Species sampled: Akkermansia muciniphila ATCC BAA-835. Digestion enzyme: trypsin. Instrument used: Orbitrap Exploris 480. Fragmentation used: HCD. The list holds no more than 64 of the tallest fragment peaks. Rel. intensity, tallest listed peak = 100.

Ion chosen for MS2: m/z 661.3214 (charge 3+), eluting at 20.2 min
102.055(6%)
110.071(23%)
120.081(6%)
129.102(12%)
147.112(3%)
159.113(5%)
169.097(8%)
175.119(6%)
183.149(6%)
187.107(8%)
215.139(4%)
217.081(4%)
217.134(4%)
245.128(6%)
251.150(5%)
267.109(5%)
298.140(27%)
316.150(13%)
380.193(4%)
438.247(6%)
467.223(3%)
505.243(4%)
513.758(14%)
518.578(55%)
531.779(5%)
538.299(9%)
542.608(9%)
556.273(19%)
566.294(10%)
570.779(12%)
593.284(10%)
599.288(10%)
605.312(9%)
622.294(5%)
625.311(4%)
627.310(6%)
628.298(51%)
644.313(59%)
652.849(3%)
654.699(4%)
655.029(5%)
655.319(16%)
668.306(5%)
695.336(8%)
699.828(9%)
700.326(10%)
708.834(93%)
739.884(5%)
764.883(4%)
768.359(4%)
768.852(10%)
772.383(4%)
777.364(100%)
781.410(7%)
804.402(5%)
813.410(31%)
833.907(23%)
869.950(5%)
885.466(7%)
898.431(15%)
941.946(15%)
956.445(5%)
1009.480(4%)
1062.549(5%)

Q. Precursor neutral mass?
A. 1980.942 Da, i.e. (m/z − 1.00728) × 3.

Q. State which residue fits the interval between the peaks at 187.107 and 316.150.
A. Observed difference: 129.043. Matching residue: glutamate (E). Residue mass: 129.043.

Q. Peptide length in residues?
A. Peptide length = 17 residues.

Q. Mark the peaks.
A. 102.055 = Imm-E, 110.071 = Imm-H, 120.081 = Imm-F, 159.113 = a2, 169.097 = b2-18, 175.119 = y1, 187.107 = b2, 217.081 = int. SE, 251.150 = int. LH, 267.109 = int. HE, 298.140 = b3-18, 316.150 = b3, 380.193 = int. ELH, 467.223 = int. SELH, 505.243 = y9-17^2, 513.758 = y9^2, 538.299 = a5, 556.273 = y14^3, 566.294 = b5, 570.779 = y10^2, 599.288 = y15^3, 628.298 = y16^3, 644.313 = y11^2, 655.319 = precursor-18^3, 668.306 = y6-17, 695.336 = b6, 699.828 = y12-18^2, 700.326 = y12-17^2, 708.834 = y12^2, 768.359 = y13-18^2, 768.852 = y13-17^2, 777.364 = y13^2, 833.907 = y14^2, 898.431 = y15^2, 941.946 = y16^2, 956.445 = b8, 1009.480 = y9-17

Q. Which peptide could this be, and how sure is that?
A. VSELHEFNPMLGHRGCR (confidence 99%)
Apparently also in the isolation window: IFGSHMVLPHGK (2+), giving 147.112 = y1, 438.247 = y4, 772.383 = b7, 885.466 = b8, 1062.549 = y10